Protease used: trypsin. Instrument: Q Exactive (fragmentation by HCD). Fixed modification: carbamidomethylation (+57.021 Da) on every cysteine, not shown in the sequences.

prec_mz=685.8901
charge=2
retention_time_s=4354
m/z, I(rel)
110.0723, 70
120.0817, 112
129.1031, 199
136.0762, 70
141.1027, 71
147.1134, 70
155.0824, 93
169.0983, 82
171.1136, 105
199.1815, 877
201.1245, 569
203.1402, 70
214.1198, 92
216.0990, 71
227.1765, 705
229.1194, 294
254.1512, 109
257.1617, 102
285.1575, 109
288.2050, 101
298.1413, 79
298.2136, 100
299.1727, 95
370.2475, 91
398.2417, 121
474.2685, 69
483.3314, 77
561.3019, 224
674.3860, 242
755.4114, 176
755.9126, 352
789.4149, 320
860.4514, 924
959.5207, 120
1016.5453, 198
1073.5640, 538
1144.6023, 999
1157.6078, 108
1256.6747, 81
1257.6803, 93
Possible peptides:
1. ILAGGVADLSGELR	0.99
Modifications: none
Calculated monoisotopic mass: 1369.7565 Da
Precursor error: +6.6 ppm
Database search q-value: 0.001
Specificity: one end was not made by the enzyme
Residues whose order the peaks leave open: G11-E12, L13-R14
Peak labels: 1144.60 (y12), 860.45 (y8), 199.18 (a2), 227.18 (b2), 201.12 (int(LS)), 1073.56 (y11), 789.41 (y7), 229.12 (int(DL)), 674.39 (y6), 561.30 (y5), 1016.55 (y10), 959.52 (y9), 285.16 (int(AGGV)), 171.11 (int(VA)), 288.21 (y2), 298.21 (b3), 299.17 (int(LAGG)), 1257.68 (y13), 214.12 (int(GGV)), 474.27 (y4)